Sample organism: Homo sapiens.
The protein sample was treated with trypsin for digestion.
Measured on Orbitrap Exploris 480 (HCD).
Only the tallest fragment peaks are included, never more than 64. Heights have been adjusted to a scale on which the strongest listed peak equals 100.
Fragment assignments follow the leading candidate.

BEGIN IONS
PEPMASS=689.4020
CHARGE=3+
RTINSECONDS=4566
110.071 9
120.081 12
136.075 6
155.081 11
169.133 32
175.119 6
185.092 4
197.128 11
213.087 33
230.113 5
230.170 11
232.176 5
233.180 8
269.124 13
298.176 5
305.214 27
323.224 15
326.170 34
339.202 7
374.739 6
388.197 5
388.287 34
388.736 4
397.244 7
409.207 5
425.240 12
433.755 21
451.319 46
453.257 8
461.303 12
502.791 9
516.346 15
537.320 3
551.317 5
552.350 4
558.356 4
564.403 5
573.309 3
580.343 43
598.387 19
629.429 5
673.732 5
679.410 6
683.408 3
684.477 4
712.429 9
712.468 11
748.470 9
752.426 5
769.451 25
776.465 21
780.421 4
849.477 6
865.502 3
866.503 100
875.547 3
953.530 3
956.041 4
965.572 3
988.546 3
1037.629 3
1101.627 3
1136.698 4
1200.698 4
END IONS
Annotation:
  866.503 y5
  451.319 y1
  580.343 b2
  326.170 int. PDL
  213.087 int. PD
  169.133 int. PV-CO
  305.214 whole tag
  769.451 y4
  433.755 y5 2+
  776.465 b4
  598.387 y2
  516.346 b2-CH4SO
  269.124 int. PGN
  425.240 y5-NH3 2+
  120.081 Imm-F
  155.081 int. PG
  197.128 int. PV
  712.468 b4-CH4SO
  712.429 y3
  748.470 a4
  339.202 b3 2+
  849.477 y5-NH3
  629.429 int. K(+304.21)PV
  551.317 b7 2+
  752.426 y4-NH3
  409.207 int. PVPD
  1200.698 b8
  388.736 b4 2+
  552.350 a2
  185.092 int. PD-CO
  1136.698 b8-CH4SO
  1101.627 b7
  965.572 y6
  1037.629 b7-CH4SO
  988.546 b6
Matches:
  M(+15.99)K(+304.21)PVPDLVPGNFK(+304.21) - very strong, 99%
Molecular formula: C83[13C]14H158N18[15N]4O24S; Calculated monoisotopic mass: 2065.1891 Da; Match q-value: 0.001; Source protein: Fibrinogen alpha chain (FGA, P02671); Position in protein: 226-238